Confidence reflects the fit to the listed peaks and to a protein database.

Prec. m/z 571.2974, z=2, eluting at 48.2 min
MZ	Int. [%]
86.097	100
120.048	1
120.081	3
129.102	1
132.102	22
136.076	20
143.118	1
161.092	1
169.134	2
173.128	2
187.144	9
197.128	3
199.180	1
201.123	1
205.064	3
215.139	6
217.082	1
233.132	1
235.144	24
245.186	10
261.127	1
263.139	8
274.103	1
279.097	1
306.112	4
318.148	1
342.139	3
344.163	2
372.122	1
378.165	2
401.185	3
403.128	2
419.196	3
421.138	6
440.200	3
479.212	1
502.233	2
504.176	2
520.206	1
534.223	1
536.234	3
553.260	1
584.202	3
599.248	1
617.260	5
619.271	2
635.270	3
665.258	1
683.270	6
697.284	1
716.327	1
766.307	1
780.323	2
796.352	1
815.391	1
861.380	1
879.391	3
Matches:
* VYDTGM(+15.99)ITIL (secure, 99%)
Modifications: oxidation on M6; Elemental formula: C51H84N10O17S; Bond coverage: 8 of 9; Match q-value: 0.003; Species: Acetivibrio thermocellus; Cleavage: one end was not made by the enzyme
Annotation: 86.097 [immonium L/I], 132.102 [y1], 136.076 [immonium Y], 187.144 [int. IT-28], 197.128 [int. IT-18], 205.064 [int. GM(+15.99)], 215.139 [int. IT], 217.082 [int. DT], 233.132 [int. M(+15.99)I-28], 235.144 [a2], 245.186 [y2], 261.127 [int. M(+15.99)I], 263.139 [b2], 274.103 [int. DTG], 279.097 [int. YD], 306.112 [int. TGM(+15.99)], 318.148 [int. GM(+15.99)I], 378.165 [b3], 419.196 [int. TGM(+15.99)I], 421.138 [int. DTGM(+15.99)], 479.212 [b4], 536.234 [b5], 619.271 [b6-64], 665.258 [b6-18], 683.270 [b6], 796.352 [b7], 879.391 [b8-18]

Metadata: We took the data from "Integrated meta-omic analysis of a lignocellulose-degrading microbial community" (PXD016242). Cleavage enzyme: trypsin. The measurements used Q Exactive as the mass spectrometer and HCD for fragmentation.